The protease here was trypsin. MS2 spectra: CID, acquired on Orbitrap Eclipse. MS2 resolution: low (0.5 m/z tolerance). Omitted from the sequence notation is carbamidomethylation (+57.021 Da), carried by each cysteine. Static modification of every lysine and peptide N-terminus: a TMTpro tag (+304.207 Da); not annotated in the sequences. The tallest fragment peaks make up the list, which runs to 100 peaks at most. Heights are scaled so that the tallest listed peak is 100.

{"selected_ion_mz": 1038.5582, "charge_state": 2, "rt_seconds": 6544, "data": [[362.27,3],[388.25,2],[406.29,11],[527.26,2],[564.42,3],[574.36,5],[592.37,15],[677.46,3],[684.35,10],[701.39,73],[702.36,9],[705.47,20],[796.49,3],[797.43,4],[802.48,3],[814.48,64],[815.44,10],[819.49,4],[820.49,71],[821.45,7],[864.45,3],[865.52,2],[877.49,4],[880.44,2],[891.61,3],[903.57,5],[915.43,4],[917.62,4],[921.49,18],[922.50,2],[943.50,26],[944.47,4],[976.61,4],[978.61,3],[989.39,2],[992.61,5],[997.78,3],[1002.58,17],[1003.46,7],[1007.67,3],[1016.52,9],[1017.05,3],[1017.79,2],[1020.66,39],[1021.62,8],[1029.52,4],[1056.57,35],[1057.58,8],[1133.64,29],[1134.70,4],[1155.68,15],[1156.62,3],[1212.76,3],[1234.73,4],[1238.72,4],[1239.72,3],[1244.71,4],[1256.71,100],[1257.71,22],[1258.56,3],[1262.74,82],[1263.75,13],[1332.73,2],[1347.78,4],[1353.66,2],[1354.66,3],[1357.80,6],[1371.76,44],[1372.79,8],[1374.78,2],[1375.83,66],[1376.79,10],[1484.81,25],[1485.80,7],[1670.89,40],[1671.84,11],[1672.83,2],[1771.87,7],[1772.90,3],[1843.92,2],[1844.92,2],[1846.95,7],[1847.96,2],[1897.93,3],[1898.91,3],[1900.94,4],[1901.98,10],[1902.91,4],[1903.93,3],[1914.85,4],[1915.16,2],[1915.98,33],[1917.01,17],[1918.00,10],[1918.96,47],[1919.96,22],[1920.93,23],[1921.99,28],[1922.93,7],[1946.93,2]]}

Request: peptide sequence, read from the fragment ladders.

Neutral mass 2075.102 Da (precursor m/z 1038.5582, 2+).

y ladder as read from the C-terminus, with water plus a proton (19.018) as the base:
y? 701.39: +682.37 = a gap of unknown composition
y? 814.48: +113.09 = L/I
y? 943.50: +129.02 = E
y? 1056.57: +113.07 = L/I
y? 1155.68: +99.11 = V
y? 1256.71: +101.03 = T
y? 1371.76: +115.05 = D
y? 1484.81: +113.05 = L/I
y? 1670.89: +186.08 = W
Gap between the last y ion and the whole peptide (MH+): 405.22 = T with the terminal +304.21

b ladder from the N-terminus, baseline proton = 1.007:
b1 406.29: +405.28 = T with the terminal +304.21
b2 592.37: +186.08 = W
b3 705.47: +113.10 = L/I
b4 820.49: +115.02 = D
b5 921.49: +101.00 = T
b6 1020.66: +99.17 = V
b7 1133.64: +112.98 = L/I
b8 1262.74: +129.10 = E
b9 1375.83: +113.09 = L/I
b? 1901.98: +526.15 = a gap of unknown composition
Step from the final b ion to the whole peptide (MH+ - H2O): 156.12 = R

Result: TWLDTVLEL(526.15 Da)R, incomplete where a mass is shown. L is written for L/I.

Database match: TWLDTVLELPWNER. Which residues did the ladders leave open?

526.15: PWNE, 526.218 by calculation
Calculated mass 2075.101 Da; observed 2075.102 Da.

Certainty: 0.99
Ions assigned: {"701.39": "y5+", "814.48": "y6+", "943.50": "y7+", "1056.57": "y8+", "1155.68": "y9+", "1256.71": "y10+", "1371.76": "y11+", "1484.81": "y12+", "1670.89": "y13+", "406.29": "b1+", "592.37": "b2+", "705.47": "b3+", "820.49": "b4+", "921.49": "b5+", "1020.66": "b6+", "1133.64": "b7+", "1262.74": "b8+", "1375.83": "b9+", "1901.98": "b13+", "684.35": "y5-NH3+", "796.49": "y6-H2O+", "797.43": "y6-NH3+", "1238.72": "y10-H2O+", "1353.66": "y11-H2O+", "1354.66": "y11-NH3+", "574.36": "b2-H2O+", "802.48": "b4-H2O+", "903.57": "b5-H2O+", "1002.58": "b6-H2O+", "1244.71": "b8-H2O+", "1357.80": "b9-H2O+", "564.42": "a2+", "677.46": "a3+", "992.61": "a6+", "1234.73": "a8+", "1347.78": "a9+", "702.36": "y5+ 13C", "815.44": "y6+ 13C", "821.45": "b4+ 13C", "922.50": "b5+ 13C", "944.47": "y7+ 13C", "1003.46": "b6-H2O+ 13C", "1021.62": "b6+ 13C", "1057.58": "y8+ 13C", "1134.70": "b7+ 13C", "1156.62": "y9+ 13C", "1257.71": "y10+ 13C", "1263.75": "b8+ 13C", "1372.79": "y11+ 13C", "1376.79": "b9+ 13C", "1485.80": "y12+ 13C", "1671.84": "y13+ 13C", "1902.91": "b13+ 13C"}